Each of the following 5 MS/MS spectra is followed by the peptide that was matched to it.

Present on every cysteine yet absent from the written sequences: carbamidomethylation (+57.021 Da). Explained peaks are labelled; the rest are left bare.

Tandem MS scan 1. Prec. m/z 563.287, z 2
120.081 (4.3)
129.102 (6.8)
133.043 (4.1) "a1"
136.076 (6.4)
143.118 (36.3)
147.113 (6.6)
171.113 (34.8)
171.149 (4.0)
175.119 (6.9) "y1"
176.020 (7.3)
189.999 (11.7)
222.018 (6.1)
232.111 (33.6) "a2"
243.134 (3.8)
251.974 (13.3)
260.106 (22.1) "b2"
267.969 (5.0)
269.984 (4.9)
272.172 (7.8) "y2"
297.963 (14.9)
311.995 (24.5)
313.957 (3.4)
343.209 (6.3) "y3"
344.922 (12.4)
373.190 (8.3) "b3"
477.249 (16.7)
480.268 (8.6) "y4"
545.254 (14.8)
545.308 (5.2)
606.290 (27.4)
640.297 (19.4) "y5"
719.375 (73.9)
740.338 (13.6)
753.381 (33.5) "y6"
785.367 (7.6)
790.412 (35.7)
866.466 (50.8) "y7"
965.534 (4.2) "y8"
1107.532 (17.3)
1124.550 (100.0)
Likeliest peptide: CVILCHAPR
Estimated probability: 99%
Runners-up: none in contention
Modified residues: only the fixed ones
Matched intensity: 28%
Order not fixed by the main ion series: none

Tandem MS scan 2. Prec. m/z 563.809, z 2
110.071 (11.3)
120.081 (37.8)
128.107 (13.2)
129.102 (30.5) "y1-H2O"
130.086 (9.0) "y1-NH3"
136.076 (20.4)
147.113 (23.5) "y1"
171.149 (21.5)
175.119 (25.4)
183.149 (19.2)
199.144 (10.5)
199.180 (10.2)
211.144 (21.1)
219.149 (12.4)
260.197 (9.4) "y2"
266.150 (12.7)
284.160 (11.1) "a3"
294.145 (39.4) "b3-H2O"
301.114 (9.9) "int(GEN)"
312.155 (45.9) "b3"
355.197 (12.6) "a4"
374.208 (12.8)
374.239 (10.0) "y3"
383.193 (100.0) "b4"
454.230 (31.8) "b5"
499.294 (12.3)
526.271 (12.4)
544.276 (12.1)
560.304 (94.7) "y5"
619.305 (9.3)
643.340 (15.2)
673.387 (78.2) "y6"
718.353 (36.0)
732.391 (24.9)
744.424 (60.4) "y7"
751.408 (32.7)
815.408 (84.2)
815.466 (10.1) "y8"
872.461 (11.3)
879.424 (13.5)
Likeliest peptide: [Gln->pyro-Glu]-QTVAALGENIK
Estimated probability: 99%
Runners-up: none in contention
Modified residues: cyclisation to pyroglutamate on the N-terminus
Matched intensity: 54%
Order not fixed by the main ion series: Q1-V3, G7-E8

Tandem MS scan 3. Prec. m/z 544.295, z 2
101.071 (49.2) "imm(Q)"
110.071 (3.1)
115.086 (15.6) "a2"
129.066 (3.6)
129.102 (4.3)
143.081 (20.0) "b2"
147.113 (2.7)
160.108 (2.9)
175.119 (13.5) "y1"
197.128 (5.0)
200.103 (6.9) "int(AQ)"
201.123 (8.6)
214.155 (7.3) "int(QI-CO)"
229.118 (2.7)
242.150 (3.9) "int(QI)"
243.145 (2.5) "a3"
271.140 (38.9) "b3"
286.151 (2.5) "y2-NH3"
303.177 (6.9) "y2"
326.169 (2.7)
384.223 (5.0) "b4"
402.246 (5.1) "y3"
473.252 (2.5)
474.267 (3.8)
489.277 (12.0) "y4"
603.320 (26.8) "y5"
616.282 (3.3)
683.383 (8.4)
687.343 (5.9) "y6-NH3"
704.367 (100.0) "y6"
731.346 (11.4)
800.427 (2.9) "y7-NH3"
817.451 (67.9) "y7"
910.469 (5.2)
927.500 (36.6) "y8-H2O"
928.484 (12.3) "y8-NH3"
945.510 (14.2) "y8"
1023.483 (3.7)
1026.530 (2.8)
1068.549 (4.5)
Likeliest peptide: AAQITNSVQR
Estimated probability: 99%
Runners-up: none in contention
Modified residues: none
Matched intensity: 85%
Order not fixed by the main ion series: none

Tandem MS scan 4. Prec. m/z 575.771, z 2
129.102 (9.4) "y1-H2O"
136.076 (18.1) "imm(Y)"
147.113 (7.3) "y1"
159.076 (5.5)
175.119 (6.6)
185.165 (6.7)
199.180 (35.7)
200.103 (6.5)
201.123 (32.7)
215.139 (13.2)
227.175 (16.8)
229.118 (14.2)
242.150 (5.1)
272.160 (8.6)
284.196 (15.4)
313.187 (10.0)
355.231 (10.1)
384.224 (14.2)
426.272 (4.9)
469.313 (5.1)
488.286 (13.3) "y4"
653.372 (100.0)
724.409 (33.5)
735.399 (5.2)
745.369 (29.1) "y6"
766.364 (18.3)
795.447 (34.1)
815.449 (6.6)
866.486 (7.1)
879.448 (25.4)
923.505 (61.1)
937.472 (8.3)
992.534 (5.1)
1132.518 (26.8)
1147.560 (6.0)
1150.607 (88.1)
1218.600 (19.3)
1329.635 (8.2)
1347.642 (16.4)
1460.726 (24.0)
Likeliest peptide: QGGYPCPPFK
Estimated probability: 90%
Runners-up: none in contention
Modified residues: only the fixed ones
Matched intensity: 10%
Order not fixed by the main ion series: Q1-Y4, P5-C6, P7-F9

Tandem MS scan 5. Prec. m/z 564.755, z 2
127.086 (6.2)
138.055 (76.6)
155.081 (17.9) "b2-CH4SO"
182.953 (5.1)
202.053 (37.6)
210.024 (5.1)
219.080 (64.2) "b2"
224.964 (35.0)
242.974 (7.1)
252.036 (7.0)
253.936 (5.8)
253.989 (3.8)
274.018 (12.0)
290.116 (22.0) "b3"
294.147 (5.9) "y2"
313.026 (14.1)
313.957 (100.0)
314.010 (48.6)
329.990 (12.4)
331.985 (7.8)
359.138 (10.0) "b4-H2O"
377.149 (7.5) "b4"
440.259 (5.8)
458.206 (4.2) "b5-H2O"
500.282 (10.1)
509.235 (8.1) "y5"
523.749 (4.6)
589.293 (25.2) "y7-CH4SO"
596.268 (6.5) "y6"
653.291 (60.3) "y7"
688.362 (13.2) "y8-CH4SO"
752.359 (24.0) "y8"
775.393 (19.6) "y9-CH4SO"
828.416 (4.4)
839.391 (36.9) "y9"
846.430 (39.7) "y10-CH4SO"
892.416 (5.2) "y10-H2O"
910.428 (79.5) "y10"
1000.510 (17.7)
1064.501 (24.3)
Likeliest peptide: AM[Oxidation]ASVGSGGTM[Oxidation]K
Estimated probability: 99%
Runners-up: none in contention
Modified residues: oxidation on M2 and oxidation on M11
Matched intensity: 50%
Order not fixed by the main ion series: A1-M2, G8-T10, M11-K12

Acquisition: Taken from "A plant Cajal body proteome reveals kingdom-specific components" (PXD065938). The sample under study is from Nicotiana benthamiana. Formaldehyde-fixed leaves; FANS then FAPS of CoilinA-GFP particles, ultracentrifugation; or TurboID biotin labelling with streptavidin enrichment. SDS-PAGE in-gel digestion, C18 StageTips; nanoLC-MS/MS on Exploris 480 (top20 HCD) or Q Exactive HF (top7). Digestion enzyme: trypsin. Multiply charged fragments may be listed at their singly charged m/z, since the data were charge-deconvoluted.